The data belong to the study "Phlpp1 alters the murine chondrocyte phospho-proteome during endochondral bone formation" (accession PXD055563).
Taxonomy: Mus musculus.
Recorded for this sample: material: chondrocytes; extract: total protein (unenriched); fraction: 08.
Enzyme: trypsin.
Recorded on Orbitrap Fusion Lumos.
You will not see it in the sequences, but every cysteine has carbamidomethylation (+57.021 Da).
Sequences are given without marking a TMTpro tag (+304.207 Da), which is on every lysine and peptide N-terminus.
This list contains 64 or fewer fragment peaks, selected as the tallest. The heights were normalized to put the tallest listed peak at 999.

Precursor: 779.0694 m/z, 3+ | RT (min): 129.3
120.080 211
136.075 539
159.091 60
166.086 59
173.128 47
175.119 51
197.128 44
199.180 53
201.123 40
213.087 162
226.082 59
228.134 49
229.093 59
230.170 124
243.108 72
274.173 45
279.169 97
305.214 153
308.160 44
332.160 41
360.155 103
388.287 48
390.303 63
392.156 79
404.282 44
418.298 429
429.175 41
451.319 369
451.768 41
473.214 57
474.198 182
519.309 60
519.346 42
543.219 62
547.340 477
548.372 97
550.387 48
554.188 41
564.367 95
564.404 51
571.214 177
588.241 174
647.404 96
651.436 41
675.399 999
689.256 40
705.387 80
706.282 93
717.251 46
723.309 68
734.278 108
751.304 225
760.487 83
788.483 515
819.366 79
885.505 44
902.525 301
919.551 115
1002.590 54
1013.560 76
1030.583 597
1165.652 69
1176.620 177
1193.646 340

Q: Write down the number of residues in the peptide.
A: 16 residues long.

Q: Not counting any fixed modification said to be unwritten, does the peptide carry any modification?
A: No, nothing to report.

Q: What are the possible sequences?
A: LEQLNQYPDFNNYLIF
Assignment confidence: 0.99
Competing matches: none in contention

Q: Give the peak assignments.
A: 120.08: imm. F; 136.08: imm. Y; 166.09: y1; 213.09: PD internal; 228.13: LN internal; 229.09: NN internal; 243.11: NQ internal; 279.17: y2; 305.21: tag ion; 360.16: PDF internal; 390.30: a1; 392.16: NNY internal; 418.30: b1; 474.20: PDFN internal; 519.35: a2; 547.34: b2; 588.24: PDFNN internal; 647.40: a3; 675.40: b3; 751.30: PDFNNY internal; 760.49: a4; 788.48: b4; 885.51: b5-NH3; 902.53: b5; 1002.59: a6; 1013.56: b6-NH3; 1030.58: b6; 1165.65: a7; 1176.62: b7-NH3; 1193.65: b7

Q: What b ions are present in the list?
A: b1, b2, b3, b4, b5, b6 and b7.

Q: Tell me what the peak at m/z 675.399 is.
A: m/z 675.399 is due to b3, that is, the first 3 residues (LEQ), charge 1+.

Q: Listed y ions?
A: y1 and y2.

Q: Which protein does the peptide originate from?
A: Transportin-1 (Tnpo1, Q8BFY9), residues 45 to 60.